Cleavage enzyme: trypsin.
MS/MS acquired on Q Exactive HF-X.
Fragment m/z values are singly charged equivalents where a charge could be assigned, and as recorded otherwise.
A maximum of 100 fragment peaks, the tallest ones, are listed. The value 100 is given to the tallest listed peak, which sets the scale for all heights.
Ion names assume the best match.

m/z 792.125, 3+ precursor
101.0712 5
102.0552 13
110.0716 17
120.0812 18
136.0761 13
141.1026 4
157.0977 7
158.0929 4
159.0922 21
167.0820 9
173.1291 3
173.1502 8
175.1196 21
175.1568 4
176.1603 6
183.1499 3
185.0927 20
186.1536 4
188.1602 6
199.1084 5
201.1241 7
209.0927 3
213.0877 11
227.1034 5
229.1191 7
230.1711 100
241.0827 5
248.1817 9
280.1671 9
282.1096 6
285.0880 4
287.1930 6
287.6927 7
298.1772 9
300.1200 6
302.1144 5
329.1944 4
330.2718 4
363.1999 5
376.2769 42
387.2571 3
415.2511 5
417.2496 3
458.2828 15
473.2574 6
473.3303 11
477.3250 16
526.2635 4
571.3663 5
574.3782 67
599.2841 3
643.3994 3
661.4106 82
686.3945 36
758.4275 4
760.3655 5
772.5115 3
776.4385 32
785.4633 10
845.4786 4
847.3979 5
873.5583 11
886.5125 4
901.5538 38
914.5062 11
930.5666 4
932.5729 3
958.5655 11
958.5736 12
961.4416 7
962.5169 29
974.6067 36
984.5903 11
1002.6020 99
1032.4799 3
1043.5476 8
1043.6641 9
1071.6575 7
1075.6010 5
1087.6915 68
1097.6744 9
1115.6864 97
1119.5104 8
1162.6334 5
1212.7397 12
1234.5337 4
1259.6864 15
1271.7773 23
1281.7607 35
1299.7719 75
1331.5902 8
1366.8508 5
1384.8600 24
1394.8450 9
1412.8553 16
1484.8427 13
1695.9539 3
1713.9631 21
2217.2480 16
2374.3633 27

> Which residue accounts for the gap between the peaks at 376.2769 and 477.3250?
With a residue mass of 101.0477, threonine (T) matches the gap of 101.0481.

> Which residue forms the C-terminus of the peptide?
Residue: lysine (K).

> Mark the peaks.
y1 +K(tmt) at 376.2769; y2 +T at 477.3250; y3 +P at 574.3782; y3++ at 287.6927; y4 +S at 661.4106; y5 +D at 776.4385; y6 +W at 962.5169; y7 +I at 1075.6010; y8 +S at 1162.6334; y9 +P at 1259.6864; b1 +(tmt)-G at 287.1930; b2 +Q at 415.2511; b3 +K(tmt) at 772.5115; b4 +E at 901.5538; b5 +T at 1002.6020; b6 +L at 1115.6864; b7 +P at 1212.7397; b8 +S at 1299.7719; b9 +I at 1412.8553; b11 +WD at 1713.9631; y4-H2O at 643.3994; y5-H2O at 758.4275; b5-H2O at 984.5903; b6-H2O at 1097.6744; b8-H2O at 1281.7607; b9-H2O at 1394.8450; b11-H2O at 1695.9539; a2 at 387.2571; a4 at 873.5583; a5 at 974.6067; a6 at 1087.6915; a8 at 1271.7773; a9 at 1384.8600; p at 2374.3633; int PS-CO at 157.0977; int PS-H2O at 167.0820; int SI-CO at 173.1291; int PS at 185.0927; int PT at 199.1084; int SI at 201.1241; int LPS-H2O at 280.1671; int DSP-H2O at 282.1096; int LPS at 298.1772; int DSP at 300.1200; int WD at 302.1144; int PSIWD at 599.2841; immonium Q at 101.0712; immonium E at 102.0552; immonium W at 159.0922; intact tag at 230.1711

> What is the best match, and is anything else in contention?
(tmt)-GQK(tmt)ETLPSIWDSPTK(tmt) [99%]

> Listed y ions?
y1, y2, y3, y4, y5, y6, y7, y8 and y9.

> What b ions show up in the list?
b1, b2, b3, b4, b5, b6, b7, b8, b9 and b11.

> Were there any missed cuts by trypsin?
Yes: after K3 (1 in all).

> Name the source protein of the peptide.
Dolichyl-phosphate beta-glucosyltransferase (ALG5, Q9Y673), residues 51 to 65.